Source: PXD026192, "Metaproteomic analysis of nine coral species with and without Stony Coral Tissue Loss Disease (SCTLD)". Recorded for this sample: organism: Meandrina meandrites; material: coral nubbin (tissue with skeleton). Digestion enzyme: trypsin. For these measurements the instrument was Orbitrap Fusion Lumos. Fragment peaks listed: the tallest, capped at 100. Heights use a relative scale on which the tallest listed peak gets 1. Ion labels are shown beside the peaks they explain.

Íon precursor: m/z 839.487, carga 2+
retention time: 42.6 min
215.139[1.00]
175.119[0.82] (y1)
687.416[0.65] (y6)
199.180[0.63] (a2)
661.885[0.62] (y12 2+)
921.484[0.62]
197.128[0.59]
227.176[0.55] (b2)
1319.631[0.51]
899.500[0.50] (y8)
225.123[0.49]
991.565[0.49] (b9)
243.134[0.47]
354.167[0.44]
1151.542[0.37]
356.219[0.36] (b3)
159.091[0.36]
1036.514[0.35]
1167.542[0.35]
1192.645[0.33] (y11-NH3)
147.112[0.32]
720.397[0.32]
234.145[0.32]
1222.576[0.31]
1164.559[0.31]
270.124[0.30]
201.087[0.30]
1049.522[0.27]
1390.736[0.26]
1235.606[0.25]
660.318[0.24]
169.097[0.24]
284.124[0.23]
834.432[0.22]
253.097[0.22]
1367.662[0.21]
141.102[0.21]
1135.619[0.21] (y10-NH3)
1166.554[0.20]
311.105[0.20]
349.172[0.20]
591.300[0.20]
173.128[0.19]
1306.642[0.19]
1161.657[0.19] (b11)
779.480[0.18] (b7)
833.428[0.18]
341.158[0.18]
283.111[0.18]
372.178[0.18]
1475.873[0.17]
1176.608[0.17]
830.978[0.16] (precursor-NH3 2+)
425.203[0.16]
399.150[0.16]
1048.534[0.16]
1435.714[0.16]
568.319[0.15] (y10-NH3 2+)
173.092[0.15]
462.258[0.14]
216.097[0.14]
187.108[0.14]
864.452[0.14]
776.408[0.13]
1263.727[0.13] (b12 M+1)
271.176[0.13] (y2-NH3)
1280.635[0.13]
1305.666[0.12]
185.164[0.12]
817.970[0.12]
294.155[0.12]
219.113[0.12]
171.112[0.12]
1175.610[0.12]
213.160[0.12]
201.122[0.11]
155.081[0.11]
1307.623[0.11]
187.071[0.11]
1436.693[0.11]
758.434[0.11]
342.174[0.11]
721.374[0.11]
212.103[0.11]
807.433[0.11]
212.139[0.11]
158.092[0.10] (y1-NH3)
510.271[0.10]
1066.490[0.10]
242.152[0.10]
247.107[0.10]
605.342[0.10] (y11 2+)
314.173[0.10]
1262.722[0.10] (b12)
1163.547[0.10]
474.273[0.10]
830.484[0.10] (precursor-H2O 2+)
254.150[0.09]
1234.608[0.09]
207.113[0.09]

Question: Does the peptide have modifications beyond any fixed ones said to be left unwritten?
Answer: The answer is no.

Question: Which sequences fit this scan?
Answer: LLELGPRPDVATQIR
How sure: 99%